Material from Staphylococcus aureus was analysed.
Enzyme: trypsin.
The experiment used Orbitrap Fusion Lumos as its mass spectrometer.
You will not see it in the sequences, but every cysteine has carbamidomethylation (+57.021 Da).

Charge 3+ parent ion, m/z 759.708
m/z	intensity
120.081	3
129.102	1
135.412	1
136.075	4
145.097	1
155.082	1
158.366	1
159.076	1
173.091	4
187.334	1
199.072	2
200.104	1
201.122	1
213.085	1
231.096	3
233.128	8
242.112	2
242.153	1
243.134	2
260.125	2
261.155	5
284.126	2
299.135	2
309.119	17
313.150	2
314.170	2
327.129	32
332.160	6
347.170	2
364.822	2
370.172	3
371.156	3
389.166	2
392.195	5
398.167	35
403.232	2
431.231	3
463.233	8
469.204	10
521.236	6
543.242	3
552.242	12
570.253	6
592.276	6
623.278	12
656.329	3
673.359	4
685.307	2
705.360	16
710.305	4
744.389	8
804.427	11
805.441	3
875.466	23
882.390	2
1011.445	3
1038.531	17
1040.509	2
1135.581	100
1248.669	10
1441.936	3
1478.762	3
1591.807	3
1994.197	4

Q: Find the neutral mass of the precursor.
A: Result 2276.102 Da; calc: (m/z − 1.00728) × 3.

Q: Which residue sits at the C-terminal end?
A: The residue is lysine (K).

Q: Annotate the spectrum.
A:
m/z 129.102: y1-H2O
m/z 136.075: imm(Y)
m/z 145.097: int(AT-CO)
m/z 155.082: int(AT-H2O)
m/z 159.076: int(AS)
m/z 173.091: int(AT)
m/z 199.072: b2
m/z 200.104: int(QA)
m/z 213.085: int(TE-H2O)
m/z 231.096: int(TE)
m/z 242.112: int(TAS-H2O)
m/z 243.134: int(EL)
m/z 260.125: int(TAS)
m/z 261.155: y3
m/z 299.135: a3
m/z 309.119: b3-H2O
m/z 314.170: int(LEA)
m/z 327.129: b3
m/z 332.160: int(PYA)
m/z 370.172: a4
m/z 389.166: int(SATE)
m/z 392.195: y4
m/z 398.167: b4
m/z 431.231: int(PYAV)
m/z 463.233: y5
m/z 469.204: b5
m/z 552.242: b6-H2O
m/z 570.253: b6
m/z 592.276: y6
m/z 623.278: b7-H2O
m/z 673.359: int(PYAVLE)
m/z 705.360: y7
m/z 710.305: b8-H2O
m/z 804.427: y8
m/z 875.466: y9
m/z 882.390: b10-H2O
m/z 1011.445: b11-H2O
m/z 1038.531: y10
m/z 1135.581: y11
m/z 1248.669: y12
m/z 1478.762: y14

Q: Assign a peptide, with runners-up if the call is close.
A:
- [Gln->pyro-Glu]-QSQAATASATELPYAVLEAMGGK (confidence 99%)

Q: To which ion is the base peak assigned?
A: mz=1135.581; ion=y11; description=the last 11 residues (PYAVLEAMGGK), charge 1+

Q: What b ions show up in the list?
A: b2, b3, b4, b5 and b6.